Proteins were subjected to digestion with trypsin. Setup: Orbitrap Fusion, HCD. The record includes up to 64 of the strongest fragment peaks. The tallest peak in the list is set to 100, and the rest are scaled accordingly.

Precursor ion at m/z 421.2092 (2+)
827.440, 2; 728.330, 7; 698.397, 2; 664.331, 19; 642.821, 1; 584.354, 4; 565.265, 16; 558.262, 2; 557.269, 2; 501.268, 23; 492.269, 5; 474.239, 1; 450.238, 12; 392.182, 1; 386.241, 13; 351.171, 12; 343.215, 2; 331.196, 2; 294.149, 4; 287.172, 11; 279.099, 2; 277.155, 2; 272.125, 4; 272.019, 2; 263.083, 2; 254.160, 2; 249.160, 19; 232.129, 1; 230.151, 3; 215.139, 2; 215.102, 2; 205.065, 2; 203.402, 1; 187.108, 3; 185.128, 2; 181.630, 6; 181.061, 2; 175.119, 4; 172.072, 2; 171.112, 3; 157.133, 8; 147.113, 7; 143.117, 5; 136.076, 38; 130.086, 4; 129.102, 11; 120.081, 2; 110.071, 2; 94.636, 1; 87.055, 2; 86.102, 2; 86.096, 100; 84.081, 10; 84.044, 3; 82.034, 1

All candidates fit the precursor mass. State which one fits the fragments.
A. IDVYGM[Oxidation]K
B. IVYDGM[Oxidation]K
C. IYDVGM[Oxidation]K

Choice C (IYDVGM[Oxidation]K).

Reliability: 0.99
Labelled peaks:
- 147.11: y1
- 294.15: y2
- 351.17: y3
- 450.24: y4
- 565.27: y5
- 728.33: y6
- 277.16: b2
- 392.18: b3
- 129.10: y1-H2O
- 130.09: y1-NH3
- 230.15: y2-CH4SO
- 287.17: y3-CH4SO
- 386.24: y4-CH4SO
- 501.27: y5-CH4SO
- 664.33: y6-CH4SO
- 249.16: a2
- 187.11: internal-DV-CO
- 205.07: internal-GM[Oxidation]
- 215.10: internal-DV
- 272.13: internal-DVG
- 279.10: internal-YD
- 84.08: imm(K-NH3)
- 86.10: imm(L/I)
- 136.08: imm(Y)